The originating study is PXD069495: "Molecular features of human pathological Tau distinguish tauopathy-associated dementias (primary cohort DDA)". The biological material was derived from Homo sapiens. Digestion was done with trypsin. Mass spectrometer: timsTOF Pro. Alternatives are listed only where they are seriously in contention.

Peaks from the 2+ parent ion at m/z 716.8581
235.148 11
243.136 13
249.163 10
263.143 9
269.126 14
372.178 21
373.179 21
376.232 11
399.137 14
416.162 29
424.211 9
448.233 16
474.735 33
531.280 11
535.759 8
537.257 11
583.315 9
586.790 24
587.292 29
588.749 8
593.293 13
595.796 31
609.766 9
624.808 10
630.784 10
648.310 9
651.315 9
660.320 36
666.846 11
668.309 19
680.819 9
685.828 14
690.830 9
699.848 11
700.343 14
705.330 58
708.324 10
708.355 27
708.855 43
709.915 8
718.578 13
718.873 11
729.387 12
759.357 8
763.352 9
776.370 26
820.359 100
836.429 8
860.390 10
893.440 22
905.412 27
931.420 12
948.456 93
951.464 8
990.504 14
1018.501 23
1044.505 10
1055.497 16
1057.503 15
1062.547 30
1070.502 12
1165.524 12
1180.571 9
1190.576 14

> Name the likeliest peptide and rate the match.
LEELKDGAEWSR - 99%

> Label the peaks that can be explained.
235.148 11 n/a
243.136 13 b2
249.163 10 n/a
263.143 9 n/a
269.126 14 n/a
372.178 21 b3
373.179 21 n/a
376.232 11 n/a
399.137 14 n/a
416.162 29 n/a
424.211 9 n/a
448.233 16 y3
474.735 33 y8 2+
531.280 11 y9 2+
535.759 8 n/a
537.257 11 n/a
583.315 9 n/a
586.790 24 y10-H2O 2+
587.292 29 y10-NH3 2+
588.749 8 n/a
593.293 13 n/a
595.796 31 y10 2+
609.766 9 n/a
624.808 10 n/a
630.784 10 n/a
648.310 9 y5
651.315 9 y11-H2O 2+
660.320 36 y11 2+
666.846 11 n/a
668.309 19 n/a
680.819 9 n/a
685.828 14 n/a
690.830 9 n/a
699.848 11 n/a
700.343 14 n/a
705.330 58 y6
708.324 10 n/a
708.355 27 parent-NH3 2+
708.855 43 parent-NH3 2+ iso1
709.915 8 n/a
718.578 13 n/a
718.873 11 n/a
729.387 12 n/a
759.357 8 n/a
763.352 9 n/a
776.370 26 n/a
820.359 100 y7
836.429 8 n/a
860.390 10 n/a
893.440 22 n/a
905.412 27 n/a
931.420 12 y8-NH3
948.456 93 y8
951.464 8 n/a
990.504 14 n/a
1018.501 23 n/a
1044.505 10 y9-NH3
1055.497 16 n/a
1057.503 15 n/a
1062.547 30 n/a
1070.502 12 n/a
1165.524 12 n/a
1180.571 9 n/a
1190.576 14 y10

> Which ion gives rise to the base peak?
The signal at m/z 820.359 is annotated y7: the last 7 residues (DGAEWSR), charge 1+.

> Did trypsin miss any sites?
Yes, 1: after K5.